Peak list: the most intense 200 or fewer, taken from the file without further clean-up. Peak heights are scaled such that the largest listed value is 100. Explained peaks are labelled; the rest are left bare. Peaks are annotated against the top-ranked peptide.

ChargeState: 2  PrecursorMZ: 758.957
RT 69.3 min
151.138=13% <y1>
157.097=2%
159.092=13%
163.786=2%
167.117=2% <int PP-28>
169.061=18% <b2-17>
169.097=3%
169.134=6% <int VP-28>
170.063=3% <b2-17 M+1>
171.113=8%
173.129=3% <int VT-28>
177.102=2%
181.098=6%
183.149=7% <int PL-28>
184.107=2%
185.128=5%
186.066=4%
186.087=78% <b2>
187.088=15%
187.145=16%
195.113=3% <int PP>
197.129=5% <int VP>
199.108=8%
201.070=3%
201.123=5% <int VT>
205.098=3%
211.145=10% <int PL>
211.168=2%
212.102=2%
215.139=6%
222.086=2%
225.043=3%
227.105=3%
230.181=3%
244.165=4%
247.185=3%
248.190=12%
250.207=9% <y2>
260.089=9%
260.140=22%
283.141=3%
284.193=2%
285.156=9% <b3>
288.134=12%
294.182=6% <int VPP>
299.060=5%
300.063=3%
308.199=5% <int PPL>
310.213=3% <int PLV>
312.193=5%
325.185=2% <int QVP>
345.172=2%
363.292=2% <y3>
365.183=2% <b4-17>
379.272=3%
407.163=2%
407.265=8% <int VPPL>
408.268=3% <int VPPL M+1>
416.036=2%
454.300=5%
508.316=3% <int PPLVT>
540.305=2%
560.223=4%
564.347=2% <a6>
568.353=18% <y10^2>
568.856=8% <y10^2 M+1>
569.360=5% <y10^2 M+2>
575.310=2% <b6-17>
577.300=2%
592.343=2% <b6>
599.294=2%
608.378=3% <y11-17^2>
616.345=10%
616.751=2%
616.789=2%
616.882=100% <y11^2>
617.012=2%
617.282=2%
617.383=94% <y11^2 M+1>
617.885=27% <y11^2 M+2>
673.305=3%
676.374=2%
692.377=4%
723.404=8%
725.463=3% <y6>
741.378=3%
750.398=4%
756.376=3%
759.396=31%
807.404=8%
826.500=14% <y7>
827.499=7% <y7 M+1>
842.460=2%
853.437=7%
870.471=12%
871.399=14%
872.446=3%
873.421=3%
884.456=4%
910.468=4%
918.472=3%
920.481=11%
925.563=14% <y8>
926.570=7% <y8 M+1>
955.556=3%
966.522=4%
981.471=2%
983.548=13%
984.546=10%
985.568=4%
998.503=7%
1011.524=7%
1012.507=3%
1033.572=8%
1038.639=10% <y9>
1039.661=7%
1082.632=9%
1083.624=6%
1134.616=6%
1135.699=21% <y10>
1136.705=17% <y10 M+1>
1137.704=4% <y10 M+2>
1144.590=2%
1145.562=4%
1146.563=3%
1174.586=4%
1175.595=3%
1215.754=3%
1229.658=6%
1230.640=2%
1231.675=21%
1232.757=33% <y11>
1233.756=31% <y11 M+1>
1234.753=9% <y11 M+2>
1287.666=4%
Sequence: GQVPPLVTTNFLVK[+4.0251]
Confidence in the match: near certain
Mods: a SILAC label on K14; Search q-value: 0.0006

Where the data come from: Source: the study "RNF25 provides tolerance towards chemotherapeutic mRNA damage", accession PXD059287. The sample is from Homo sapiens. Proteolysis was carried out with trypsin. The fragmentation method was HCD, and the measurements were made on Q Exactive Plus.